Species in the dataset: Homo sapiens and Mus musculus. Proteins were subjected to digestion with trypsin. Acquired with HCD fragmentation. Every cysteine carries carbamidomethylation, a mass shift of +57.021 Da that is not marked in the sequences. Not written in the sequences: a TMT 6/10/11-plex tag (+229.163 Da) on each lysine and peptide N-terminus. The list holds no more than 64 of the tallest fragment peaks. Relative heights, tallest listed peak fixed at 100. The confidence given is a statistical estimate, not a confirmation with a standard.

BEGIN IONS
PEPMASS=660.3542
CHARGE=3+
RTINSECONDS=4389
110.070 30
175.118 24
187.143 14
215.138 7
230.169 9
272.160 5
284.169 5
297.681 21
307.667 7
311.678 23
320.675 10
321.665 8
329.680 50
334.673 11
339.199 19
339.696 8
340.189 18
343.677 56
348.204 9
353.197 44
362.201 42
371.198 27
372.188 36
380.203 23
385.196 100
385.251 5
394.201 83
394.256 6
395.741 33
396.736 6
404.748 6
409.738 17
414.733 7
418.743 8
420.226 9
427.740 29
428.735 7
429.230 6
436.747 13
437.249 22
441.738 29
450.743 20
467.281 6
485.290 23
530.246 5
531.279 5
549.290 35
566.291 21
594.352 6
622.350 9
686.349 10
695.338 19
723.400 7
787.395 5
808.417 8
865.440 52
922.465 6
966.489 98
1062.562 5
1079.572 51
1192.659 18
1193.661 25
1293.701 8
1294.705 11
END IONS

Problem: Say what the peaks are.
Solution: 110.07: imm. H, 175.12: y1, 187.14: internal TL-CO, 215.14: internal TL, 230.17: cleaved tag, 272.16: internal ITG, 334.67: b4-H2O 2+, 343.68: b4 2+, 385.20: b5-H2O 2+, 394.20: b5 2+, 420.23: y3-NH3, 437.25: y3, 441.74: b6-H2O 2+, 450.74: b6 2+, 485.29: b3-CH4SO, 531.28: b3-H2O, 549.29: b3, 566.29: y4, 622.35: b4-CH4SO, 686.35: b4, 695.34: y5, 723.40: b5-CH4SO, 787.40: b5, 808.42: y6, 865.44: y7, 966.49: y8, 1079.57: y9, 1192.66: y10, 1193.66: y10 iso1, 1293.70: y11, 1294.71: y11 iso1

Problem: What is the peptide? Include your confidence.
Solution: M[Oxidation]ATHTLITGLEEYVR (prob. 99%)

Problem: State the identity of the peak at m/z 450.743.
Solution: m/z 450.743 represents b6 2+, namely the first 6 residues (MATHTL), charge 2+.